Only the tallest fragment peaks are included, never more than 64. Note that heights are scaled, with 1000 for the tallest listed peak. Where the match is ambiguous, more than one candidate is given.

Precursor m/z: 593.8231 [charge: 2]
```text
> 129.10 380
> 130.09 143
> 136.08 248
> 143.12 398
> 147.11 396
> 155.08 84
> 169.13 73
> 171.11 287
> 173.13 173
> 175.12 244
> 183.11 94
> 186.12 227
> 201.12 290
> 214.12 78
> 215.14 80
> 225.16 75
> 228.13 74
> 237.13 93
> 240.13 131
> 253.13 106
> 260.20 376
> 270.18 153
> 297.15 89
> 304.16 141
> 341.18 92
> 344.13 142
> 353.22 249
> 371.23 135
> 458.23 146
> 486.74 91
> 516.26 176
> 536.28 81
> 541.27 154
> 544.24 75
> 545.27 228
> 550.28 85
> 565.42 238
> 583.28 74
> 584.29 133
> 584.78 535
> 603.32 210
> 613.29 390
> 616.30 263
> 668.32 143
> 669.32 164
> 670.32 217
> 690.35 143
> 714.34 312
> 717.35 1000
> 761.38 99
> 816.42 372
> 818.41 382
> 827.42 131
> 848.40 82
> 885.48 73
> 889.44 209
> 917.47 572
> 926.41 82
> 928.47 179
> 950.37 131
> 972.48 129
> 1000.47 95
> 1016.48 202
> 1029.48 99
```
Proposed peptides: {"GLVTVTASPGER": "secure, 99%"}
Modified residues: none | Monoisotopic mass: 1185.6354 Da | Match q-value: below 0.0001 | Measured neutral mass: 1185.632 Da | Stretches of unproven order: G1-L2, P9-G10
What each peak is: y1 +R = 175.12, y2 +E = 304.16, y4 +PG = 458.23, y5 +S = 545.27, y6 +A = 616.30, y7 +T = 717.35, y8 +V = 816.42, y9 +T = 917.47, b2 +GL = 171.11, b3 +V = 270.18, b4 +T = 371.23, b4-H2O = 353.22, a2 = 143.12

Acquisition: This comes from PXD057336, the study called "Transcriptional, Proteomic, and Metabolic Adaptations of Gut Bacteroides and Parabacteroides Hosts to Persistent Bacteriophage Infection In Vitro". The protease here was trypsin. Fragmentation was carried out by HCD, with Orbitrap Exploris 480 as the instrument.